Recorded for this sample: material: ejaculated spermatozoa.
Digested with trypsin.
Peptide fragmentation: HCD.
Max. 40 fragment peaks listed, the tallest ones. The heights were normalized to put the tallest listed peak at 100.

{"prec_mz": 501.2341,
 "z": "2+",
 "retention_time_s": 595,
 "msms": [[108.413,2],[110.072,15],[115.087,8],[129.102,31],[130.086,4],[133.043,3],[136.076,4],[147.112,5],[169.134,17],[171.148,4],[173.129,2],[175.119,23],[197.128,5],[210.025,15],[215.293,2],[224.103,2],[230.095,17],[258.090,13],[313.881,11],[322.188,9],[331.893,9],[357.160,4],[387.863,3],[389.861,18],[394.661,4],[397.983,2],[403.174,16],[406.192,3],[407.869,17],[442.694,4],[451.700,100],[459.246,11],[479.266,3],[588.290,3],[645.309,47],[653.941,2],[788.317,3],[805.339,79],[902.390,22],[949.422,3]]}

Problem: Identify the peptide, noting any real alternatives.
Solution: VPC(+57.02)GEHFR
Confidence: 0.99

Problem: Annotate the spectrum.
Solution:
| m/z | ion |
|---|---|
| 175.12 | y1 |
| 322.19 | y2 |
| 459.25 | y3 |
| 588.29 | y4 |
| 645.31 | y5 |
| 805.34 | y6 |
| 403.17 | y6^2 |
| 902.39 | y7 |
| 451.70 | y7^2 |
| 197.13 | b2 |
| 357.16 | b3 |
| 788.32 | y6-NH3 |
| 394.66 | y6-NH3^2 |
| 442.69 | y7-H2O^2 |
| 169.13 | a2 |
| 230.10 | PC(+57.02)-CO internal |
| 258.09 | PC(+57.02) internal |
| 110.07 | imm H |
| 133.04 | imm C(cam) |

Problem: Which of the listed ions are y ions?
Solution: y1, y2, y3, y4, y5, y6 and y7.

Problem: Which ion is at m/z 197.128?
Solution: Ion b2 is the peak at m/z 197.128: the first 2 residues (VP), charge 1+.

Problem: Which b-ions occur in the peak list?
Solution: b2 and b3.

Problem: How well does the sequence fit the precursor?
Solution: Compared with the calculated m/z (501.2347), the error amounts to -1.2 ppm.